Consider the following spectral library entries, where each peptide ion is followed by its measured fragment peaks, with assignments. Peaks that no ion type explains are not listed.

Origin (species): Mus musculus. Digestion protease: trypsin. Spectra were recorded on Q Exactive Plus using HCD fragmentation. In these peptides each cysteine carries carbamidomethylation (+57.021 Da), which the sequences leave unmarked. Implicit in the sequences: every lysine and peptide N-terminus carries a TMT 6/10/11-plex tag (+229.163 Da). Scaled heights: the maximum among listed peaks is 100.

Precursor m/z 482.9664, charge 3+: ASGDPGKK
230.169 68 whole tag
273.211 7 a1
301.206 8 b1
376.274 21 y1
388.238 3 b2
395.781 2 y3++
444.306 100 y4++
445.263 3 b3
560.286 57 b4
573.846 3 y7++
Match confidence: very high

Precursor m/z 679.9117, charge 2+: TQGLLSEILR
102.055 8 E immonium
112.087 6 R-NH3 immonium
158.092 18 y1-NH3
175.118 100 y1
199.180 6 int LL-CO
217.081 10 int SE
227.175 7 int LL
230.169 85 whole tag
271.175 22 y2-NH3
288.202 7 y2
299.170 7 int QGL
303.222 15 a1
330.165 9 int LSE
331.217 22 b1
401.286 23 y3
431.280 6 a2
459.275 14 b2
516.296 24 b3
601.385 14 a4
617.361 9 y5
629.380 42 b4
670.905 9 precursor-H2O++
671.405 10 precursor-NH3++
730.444 6 y6
742.463 23 b5
811.485 9 b6-H2O
829.496 16 b6
900.548 12 y8
930.542 8 a7
940.528 10 b7-H2O
958.537 42 b7
1028.604 15 y9
1071.622 15 b8
Match confidence: very high

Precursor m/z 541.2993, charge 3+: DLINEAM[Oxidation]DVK
102.055 31 E immonium
226.082 11 int NE-H2O
230.170 48 whole tag
244.092 14 int NE
263.069 10 int M[Oxidation]D
345.196 38 b1
376.275 100 y1
430.286 14 a2
458.280 73 b2
475.343 53 y2
543.369 9 a3
571.364 48 b3
590.370 40 y3
657.411 5 a4
673.405 20 y4-CH4SO
685.406 50 b4
737.404 7 y4
786.453 8 a5
814.449 29 b5
885.485 8 b6
Match confidence: very high

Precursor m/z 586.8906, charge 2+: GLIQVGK
230.169 100 whole tag
242.149 4 int IQ
259.196 7 a1
287.190 27 b1
372.279 31 a2
376.274 30 y1
400.274 51 b2
433.296 49 y2
485.363 9 a3
513.358 32 b3
532.364 28 y3
578.379 5 precursor-NH3++
641.416 41 b4
643.394 8 y4-NH3
660.422 26 y4
712.487 4 a5
740.485 10 b5
773.506 16 y5
797.504 4 b6
886.587 4 y6
Match confidence: very high